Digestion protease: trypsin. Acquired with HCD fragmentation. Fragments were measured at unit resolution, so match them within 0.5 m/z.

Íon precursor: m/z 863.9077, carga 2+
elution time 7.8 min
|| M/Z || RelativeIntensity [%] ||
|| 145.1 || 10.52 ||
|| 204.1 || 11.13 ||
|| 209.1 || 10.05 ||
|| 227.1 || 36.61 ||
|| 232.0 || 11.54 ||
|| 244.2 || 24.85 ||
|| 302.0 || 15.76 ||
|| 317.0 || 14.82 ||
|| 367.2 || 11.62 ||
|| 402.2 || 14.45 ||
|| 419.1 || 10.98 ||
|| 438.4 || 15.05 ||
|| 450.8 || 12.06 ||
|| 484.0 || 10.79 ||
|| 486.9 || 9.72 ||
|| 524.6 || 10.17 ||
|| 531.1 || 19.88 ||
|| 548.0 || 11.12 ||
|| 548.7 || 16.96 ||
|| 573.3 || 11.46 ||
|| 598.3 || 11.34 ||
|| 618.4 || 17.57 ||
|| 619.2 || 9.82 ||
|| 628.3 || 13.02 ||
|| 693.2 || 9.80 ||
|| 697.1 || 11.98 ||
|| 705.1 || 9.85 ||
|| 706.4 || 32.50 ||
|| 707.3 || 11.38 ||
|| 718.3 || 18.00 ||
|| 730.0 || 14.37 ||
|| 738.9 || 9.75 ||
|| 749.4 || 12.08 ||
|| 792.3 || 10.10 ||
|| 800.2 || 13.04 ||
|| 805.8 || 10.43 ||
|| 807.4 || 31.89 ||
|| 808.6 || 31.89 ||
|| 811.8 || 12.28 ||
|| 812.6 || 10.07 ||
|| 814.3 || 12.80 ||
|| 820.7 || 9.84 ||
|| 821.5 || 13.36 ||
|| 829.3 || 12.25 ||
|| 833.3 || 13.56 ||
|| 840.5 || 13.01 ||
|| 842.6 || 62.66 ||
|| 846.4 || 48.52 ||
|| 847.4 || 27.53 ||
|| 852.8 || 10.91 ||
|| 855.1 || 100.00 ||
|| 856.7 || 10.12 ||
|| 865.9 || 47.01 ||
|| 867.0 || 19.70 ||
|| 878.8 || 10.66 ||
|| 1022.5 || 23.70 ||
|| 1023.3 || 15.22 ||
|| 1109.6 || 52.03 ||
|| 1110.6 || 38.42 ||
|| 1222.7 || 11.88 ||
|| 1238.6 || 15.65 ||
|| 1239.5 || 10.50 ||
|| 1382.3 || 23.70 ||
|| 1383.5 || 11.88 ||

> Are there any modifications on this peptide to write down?
No, none.

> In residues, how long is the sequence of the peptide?
Peptide length = 18 residues.

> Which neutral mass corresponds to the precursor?
The m/z less the proton mass (1.00728), all multiplied by 2, is 1725.801 Da.

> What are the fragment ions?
{"227.1": "b2-NH3", "232.0": "y2", "244.2": "b2", "317.0": "a3", "402.2": "b4", "618.4": "b6", "705.1": "b7 or b15++", "706.4": "y8", "707.3": "y8 iso1", "792.3": "b8", "807.4": "y9", "820.7": "y17++", "855.1": "precursor-H2O++", "1022.5": "y11", "1023.3": "y11 iso1", "1109.6": "y12", "1110.6": "y12 iso1", "1238.6": "y13", "1239.5": "y13 iso1"}

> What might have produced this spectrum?
SRTGSESSQTGTSAASGR 0.99